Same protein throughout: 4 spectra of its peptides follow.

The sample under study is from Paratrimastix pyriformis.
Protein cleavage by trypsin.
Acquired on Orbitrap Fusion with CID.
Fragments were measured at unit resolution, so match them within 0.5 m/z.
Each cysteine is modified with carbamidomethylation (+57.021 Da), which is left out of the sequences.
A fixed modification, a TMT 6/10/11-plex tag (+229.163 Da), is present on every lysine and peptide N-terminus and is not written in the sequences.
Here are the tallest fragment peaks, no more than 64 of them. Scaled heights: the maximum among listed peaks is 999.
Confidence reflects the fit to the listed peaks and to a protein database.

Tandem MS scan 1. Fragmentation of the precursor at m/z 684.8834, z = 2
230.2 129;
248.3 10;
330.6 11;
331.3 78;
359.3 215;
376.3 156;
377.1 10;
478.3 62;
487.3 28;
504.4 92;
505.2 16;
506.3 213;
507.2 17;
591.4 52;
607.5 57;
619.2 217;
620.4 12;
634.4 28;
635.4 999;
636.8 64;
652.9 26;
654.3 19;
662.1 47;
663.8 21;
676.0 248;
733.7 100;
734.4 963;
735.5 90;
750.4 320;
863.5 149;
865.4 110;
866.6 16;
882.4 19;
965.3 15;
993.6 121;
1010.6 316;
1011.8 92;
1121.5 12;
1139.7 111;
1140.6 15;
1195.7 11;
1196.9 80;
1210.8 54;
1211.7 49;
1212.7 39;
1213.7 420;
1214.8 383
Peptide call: EFIDMQK (very high)
Fragment assignments:
| m/z | ion |
|---|---|
| 331.3 | a1 |
| 359.3 | b1 or y1-NH3 |
| 376.3 | y1 |
| 377.1 | y1+i |
| 478.3 | a2 |
| 487.3 | y2-NH3 |
| 504.4 | y2 |
| 505.2 | y2+i |
| 506.3 | b2 |
| 507.2 | b2+i |
| 591.4 | a3 |
| 619.2 | b3 |
| 620.4 | b3+i |
| 635.4 | y3 |
| 676.0 | p-H2O²⁺ |
| 734.4 | b4 |
| 735.5 | b4+i |
| 750.4 | y4 |
| 863.5 | y5 |
| 865.4 | b5 |
| 866.6 | b5+i |
| 993.6 | b6 or y6-NH3 |
| 1010.6 | y6 |
| 1011.8 | y6+i |

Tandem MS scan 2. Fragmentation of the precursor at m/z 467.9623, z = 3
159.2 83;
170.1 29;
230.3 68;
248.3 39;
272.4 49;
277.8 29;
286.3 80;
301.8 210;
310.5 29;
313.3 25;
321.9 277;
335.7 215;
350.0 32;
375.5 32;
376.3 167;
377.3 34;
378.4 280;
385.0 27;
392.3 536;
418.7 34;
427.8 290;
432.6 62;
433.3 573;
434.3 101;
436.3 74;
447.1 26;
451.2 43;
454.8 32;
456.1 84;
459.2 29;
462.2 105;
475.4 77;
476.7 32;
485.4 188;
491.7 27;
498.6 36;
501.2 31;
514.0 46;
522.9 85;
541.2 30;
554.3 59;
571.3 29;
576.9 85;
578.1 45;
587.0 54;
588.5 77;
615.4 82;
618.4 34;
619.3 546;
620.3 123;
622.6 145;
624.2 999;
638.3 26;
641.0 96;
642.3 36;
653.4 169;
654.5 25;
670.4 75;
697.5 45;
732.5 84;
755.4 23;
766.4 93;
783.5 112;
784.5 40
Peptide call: RGQVLWGK (very high)
Fragment assignments:
| m/z | ion |
|---|---|
| 159.2 | W immonium |
| 286.3 | b3²⁺ |
| 335.7 | b4²⁺ |
| 376.3 | y1 |
| 377.3 | y1+i |
| 392.3 | b5²⁺ |
| 433.3 | y2 |
| 434.3 | y2+i |
| 462.2 | p-H2O³⁺ |
| 485.4 | b6²⁺ |
| 514.0 | b7²⁺ |
| 554.3 | b3-NH3 |
| 571.3 | b3 |
| 619.3 | y3 |
| 620.3 | y3+i |
| 653.4 | b4-NH3 |
| 654.5 | b4-NH3+i |
| 670.4 | b4 |
| 732.5 | y4 |
| 783.5 | b5 |
| 784.5 | b5+i |

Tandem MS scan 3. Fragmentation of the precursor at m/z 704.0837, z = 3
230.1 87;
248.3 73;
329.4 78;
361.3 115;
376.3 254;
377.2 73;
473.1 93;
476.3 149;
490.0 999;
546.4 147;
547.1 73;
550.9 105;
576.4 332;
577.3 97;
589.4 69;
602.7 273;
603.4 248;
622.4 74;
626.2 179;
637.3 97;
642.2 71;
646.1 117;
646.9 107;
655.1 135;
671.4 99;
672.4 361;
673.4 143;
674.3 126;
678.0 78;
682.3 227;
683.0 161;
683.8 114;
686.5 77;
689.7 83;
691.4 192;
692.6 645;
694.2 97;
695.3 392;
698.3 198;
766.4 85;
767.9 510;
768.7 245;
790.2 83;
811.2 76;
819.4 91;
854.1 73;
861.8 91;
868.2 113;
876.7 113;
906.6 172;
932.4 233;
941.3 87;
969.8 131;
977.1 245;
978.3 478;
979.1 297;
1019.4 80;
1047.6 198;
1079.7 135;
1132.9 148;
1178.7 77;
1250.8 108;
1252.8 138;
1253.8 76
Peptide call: EFKDLLSQDSLK (very high)
Fragment assignments:
| m/z | ion |
|---|---|
| 376.3 | y1 |
| 377.2 | y1+i |
| 490.0 | b4²⁺ |
| 546.4 | b5²⁺ |
| 576.4 | y3 |
| 577.3 | y3+i |
| 691.4 | y4 |
| 698.3 | p-H2O³⁺ |
| 767.9 | b9²⁺ |
| 819.4 | y5 |
| 868.2 | b11²⁺ |
| 876.7 | y11²⁺ |
| 906.6 | y6 |

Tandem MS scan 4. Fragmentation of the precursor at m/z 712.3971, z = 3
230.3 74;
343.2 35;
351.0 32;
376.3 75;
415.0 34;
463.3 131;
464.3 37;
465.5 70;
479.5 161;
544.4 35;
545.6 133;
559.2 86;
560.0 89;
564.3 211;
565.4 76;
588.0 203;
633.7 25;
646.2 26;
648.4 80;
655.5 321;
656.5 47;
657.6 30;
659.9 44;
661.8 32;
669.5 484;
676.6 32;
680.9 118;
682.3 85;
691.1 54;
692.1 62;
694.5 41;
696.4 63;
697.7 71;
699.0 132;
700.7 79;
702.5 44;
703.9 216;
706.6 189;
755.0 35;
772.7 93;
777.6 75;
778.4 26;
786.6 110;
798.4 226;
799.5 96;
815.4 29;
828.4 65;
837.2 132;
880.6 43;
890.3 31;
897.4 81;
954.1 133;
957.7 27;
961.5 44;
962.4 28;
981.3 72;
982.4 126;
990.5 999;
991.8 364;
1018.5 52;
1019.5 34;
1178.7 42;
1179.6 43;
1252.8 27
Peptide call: LKQECGYSFTSK (very high)
Fragment assignments:
| m/z | ion |
|---|---|
| 343.2 | b1 |
| 376.3 | y1 |
| 415.0 | b3²⁺ |
| 463.3 | y2 |
| 464.3 | y2+i |
| 479.5 | b4²⁺ |
| 559.2 | b5²⁺ |
| 564.3 | y3 |
| 565.4 | y3+i |
| 588.0 | b6²⁺ |
| 669.5 | b7²⁺ |
| 700.7 | b2 |
| 703.9 | b8-H2O²⁺ |
| 706.6 | p-H2O³⁺ |
| 786.6 | b9²⁺ |
| 798.4 | y5 |
| 799.5 | y5+i |
| 837.2 | b10²⁺ |
| 880.6 | b11²⁺ |
| 897.4 | y11²⁺ |
| 957.7 | b4 |
| 961.5 | y6 |
| 962.4 | y6+i |
| 1018.5 | y7 |
| 1019.5 | y7+i |
| 1178.7 | y8 |

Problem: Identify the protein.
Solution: Eukaryotic translation initiation factor 3 subunit E (PAPYR_4895, A0ABQ8UM88).

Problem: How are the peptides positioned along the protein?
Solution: EFKDLLSQDSLK (91-102), RGQVLWGK (195-202), EFIDMQK (224-230), LKQECGYSFTSK (953-964).

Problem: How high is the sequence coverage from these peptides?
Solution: Sequence coverage is 3% (39 of 1235 residues).